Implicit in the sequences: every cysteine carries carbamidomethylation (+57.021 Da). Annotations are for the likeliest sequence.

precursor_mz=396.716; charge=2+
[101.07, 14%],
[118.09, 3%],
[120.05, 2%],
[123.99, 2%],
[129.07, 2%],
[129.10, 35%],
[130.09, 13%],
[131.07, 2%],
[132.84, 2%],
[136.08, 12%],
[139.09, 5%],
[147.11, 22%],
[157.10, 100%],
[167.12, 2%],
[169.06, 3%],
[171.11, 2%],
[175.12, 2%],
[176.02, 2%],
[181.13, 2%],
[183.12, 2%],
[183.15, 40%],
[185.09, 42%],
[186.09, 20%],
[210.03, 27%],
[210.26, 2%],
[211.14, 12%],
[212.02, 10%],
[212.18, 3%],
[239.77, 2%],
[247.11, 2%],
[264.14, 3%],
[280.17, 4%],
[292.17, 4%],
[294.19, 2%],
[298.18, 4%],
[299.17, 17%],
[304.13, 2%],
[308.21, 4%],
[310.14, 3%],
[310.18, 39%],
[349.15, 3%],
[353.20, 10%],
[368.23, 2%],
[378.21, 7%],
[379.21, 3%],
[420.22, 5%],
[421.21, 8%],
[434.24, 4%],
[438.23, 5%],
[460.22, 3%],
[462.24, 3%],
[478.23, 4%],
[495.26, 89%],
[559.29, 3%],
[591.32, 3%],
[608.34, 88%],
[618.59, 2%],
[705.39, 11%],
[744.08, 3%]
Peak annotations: 147.11 -> y1, 310.18 -> y2, 438.23 -> y3, 495.26 -> y4, 608.34 -> y5, 705.39 -> y6, 353.20 -> y6(2+), 185.09 -> b2, 298.18 -> b3, 129.10 -> y1-H2O, 130.09 -> y1-NH3, 292.17 -> y2-H2O, 420.22 -> y3-H2O, 421.21 -> y3-NH3, 478.23 -> y4-NH3, 591.32 -> y5-NH3, 280.17 -> b3-H2O, 157.10 -> a2, 171.11 -> LG internal, 183.15 -> PL-CO internal, 186.09 -> GQ internal, 211.14 -> PL internal, 299.17 -> LGQ internal, 349.15 -> GQY internal, 559.29 -> PLGQY internal, 101.07 -> Imm-Q, 136.08 -> Imm-Y
Peptide: SPLGQYK (0.99)
PTMs: none
Chemical formula: C36H57N9O11
Calculated mass: 791.4178 Da
Bonds covered: 6 of 6
Observed mass: 791.417 Da
Order not fixed by the main ion series: none

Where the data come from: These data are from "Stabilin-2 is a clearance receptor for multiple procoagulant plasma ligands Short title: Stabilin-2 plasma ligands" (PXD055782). Species of origin: Homo sapiens. Recorded for this sample: material: cultured cells incubated with human plasma; treatment: human plasma and biotin (TurboID proximity labeling); extract: streptavidin pull-down of biotinylated proteins. Digestion: trypsin. Data were collected with HCD fragmentation on Q Exactive.